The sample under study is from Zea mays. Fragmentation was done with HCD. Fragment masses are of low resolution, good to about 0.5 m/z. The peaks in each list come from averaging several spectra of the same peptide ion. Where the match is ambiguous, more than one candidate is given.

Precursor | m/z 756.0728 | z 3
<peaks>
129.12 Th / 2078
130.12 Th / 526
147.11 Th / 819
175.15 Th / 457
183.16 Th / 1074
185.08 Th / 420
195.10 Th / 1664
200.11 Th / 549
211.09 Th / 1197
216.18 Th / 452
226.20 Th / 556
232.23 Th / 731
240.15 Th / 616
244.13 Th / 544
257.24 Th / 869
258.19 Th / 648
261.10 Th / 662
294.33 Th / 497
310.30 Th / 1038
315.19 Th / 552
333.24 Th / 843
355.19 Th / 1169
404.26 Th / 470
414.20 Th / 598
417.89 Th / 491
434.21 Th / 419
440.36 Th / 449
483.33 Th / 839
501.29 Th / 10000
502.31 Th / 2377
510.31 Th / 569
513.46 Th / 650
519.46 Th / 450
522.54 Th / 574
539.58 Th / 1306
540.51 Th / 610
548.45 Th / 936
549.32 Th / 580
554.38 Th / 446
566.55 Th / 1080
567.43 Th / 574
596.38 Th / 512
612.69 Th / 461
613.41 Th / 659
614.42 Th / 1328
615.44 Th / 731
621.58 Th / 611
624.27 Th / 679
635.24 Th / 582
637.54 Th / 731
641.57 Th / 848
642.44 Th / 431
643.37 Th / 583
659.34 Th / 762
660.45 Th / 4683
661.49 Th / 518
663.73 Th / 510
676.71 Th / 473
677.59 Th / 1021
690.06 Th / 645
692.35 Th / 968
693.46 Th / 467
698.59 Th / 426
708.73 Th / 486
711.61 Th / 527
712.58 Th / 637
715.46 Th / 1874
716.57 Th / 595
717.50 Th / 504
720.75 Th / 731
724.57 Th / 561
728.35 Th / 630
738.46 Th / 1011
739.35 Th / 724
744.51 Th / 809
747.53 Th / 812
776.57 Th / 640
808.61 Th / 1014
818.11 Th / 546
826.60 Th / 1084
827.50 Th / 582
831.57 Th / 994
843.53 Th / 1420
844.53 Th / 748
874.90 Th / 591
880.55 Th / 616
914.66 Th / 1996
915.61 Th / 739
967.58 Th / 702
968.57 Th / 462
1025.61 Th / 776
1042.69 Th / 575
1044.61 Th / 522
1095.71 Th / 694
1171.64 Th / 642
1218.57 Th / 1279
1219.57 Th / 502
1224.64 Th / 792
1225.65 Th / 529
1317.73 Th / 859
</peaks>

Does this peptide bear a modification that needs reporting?
No, none to report.

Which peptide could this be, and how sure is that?
KKPLVAQDSQEQAQTIPAGEK - very high

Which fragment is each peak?
147.11,y1
333.24,y3
404.26,y4
501.29,y5
614.42,y6
715.46,y7
843.53,y8
914.66,y9
1042.69,y10
1171.64,y11
257.24,b2
566.55,b5
637.54,b6
880.55,b8
1095.71,b10
1224.64,b11
712.58,b13^2+
776.57,b14^2+
315.19,y3-H2O
483.33,y5-H2O
596.38,y6-H2O
641.57,y12-H2O^2+
747.53,b7-H2O
539.58,b10-H2O^2+
129.12,y1-H2O or b2^2+
548.45,b10^2+ or b5-H2O
502.31,y5 iso1
716.57,y7 iso1
844.53,y8 iso1
915.61,y9 iso1
1225.65,b11 iso1

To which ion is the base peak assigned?
The peak at m/z 501.29 is the ion y5, which here means the last 5 residues (PAGEK), charge 1+.

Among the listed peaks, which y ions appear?
y1, y3, y4, y5, y6, y7, y8, y9, y10 and y11.